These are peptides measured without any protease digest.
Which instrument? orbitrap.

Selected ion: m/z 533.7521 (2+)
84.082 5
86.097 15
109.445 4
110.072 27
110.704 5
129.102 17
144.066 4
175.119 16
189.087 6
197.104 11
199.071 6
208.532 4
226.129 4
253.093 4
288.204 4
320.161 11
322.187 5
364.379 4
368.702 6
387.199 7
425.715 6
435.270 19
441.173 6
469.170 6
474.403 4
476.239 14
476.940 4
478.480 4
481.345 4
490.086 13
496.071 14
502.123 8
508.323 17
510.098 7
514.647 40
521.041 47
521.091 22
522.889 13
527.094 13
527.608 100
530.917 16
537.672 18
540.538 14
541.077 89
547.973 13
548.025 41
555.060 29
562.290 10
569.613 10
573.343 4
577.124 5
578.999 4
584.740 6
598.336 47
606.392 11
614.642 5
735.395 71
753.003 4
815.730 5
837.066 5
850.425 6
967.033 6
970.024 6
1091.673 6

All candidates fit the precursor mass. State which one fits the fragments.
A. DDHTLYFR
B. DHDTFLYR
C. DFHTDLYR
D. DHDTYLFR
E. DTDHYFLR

DTDHYFLR, choice E. Ion types: b and y; matched: 5 for A, 5 for B, 2 for C, 7 for D and 9 for E.

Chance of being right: 99%
Matched peaks: 86.10 -> L/I immonium; 110.07 -> H immonium; 175.12 -> y1; 189.09 -> a2; 199.07 -> b2-18; 288.20 -> y2; 425.72 -> y6^2+; 435.27 -> y3; 441.17 -> a4; 469.17 -> b4; 476.24 -> y7^2+; 598.34 -> y4; 735.40 -> y5; 850.43 -> y6